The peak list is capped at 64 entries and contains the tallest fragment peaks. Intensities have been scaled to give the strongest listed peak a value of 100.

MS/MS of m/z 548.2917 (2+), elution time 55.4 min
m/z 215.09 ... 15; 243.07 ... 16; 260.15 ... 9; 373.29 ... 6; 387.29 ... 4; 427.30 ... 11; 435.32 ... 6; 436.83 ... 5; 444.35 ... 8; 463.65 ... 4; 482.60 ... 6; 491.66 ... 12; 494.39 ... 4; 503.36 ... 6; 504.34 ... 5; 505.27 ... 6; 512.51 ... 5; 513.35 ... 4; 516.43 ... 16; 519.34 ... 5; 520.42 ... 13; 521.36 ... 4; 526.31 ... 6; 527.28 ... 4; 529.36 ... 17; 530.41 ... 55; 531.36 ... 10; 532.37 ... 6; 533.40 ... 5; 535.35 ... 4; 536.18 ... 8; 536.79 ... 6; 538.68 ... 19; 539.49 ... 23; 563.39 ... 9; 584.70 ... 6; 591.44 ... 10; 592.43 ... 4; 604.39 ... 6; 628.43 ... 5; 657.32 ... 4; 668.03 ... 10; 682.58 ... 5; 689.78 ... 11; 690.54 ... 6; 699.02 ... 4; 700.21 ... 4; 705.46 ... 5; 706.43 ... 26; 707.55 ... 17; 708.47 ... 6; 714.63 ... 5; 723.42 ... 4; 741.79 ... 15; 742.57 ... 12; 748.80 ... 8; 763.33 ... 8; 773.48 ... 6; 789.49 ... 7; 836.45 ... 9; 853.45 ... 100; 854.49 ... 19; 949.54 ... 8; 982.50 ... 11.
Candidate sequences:
  LEM[Oxidation]DFALLK: 99%
PTMs: oxidation on M3 | Chemical formula: C50H82N10O15S | Error: +0.6 ppm | Explained intensity: 44% | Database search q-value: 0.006 | Protein's organism: Butyrivibrio fibrisolvens | Observed mass: 1094.569 Da | Residues the ladder does not order: none
Ion assignments: a2 (215.09) | b2 (243.07) | y2 (260.15) | y3 (373.29) | y4-17 or y7^2+ (427.30) | y4 (444.35) | y8^2+ (491.66) | b4 (505.27) | precursor-18^2+ (539.49) | y5 (591.44) | y5 iso1 (592.43) | y6 (706.43) | b6 (723.42) | b7 or y7-17 (836.45) | y7 (853.45) | y7 iso1 (854.49) | b8 (949.54) | y8 (982.50)

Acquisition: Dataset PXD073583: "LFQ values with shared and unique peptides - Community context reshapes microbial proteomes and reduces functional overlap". The sample: medium: YCFA medium. The protein sample was treated with trypsin for digestion. Frag. method: CID. MS2 resolution: low (0.5 m/z tolerance).